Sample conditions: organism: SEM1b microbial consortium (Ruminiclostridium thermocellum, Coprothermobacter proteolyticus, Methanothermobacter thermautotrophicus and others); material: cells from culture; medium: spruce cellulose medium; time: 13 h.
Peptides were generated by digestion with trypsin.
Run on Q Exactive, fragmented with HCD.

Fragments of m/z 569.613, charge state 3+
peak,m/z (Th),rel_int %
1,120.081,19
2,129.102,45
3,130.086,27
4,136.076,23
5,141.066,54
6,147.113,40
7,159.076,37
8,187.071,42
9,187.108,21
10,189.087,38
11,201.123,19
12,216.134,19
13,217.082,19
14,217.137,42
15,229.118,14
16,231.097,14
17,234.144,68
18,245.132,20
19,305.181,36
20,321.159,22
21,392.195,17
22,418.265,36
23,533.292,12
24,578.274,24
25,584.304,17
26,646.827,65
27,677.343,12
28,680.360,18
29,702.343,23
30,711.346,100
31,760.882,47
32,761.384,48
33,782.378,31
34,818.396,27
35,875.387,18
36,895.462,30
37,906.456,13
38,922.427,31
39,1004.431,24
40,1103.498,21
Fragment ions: 147.113 = y1, 234.144 = y2, 305.181 = y3, 418.265 = y4, 533.292 = y5, 680.360 = y6, 906.456 = y8, 646.827 = y11²⁺, 711.346 = y12²⁺, 760.882 = y13²⁺, 818.396 = y14²⁺, 187.071 = b2, 129.102 = y1-H2O, 130.086 = y1-NH3, 216.134 = y2-H2O, 201.123 = y4-NH3²⁺, 702.343 = y12-H2O²⁺, 159.076 = a2, 229.118 = int VE, 231.097 = int ET, 120.081 = immonium F, 761.384 = y13²⁺ isotope
Proposed sequence: ADVETREPEFDLASK
Conf.: 99%
Other contenders: none
Modifications: none
Formula: C73H115N19O28
Cleavages seen: 11 of 14
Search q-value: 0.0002
Species: Acetivibrio thermocellus
Order taken from the database: T5-E7, P8-E9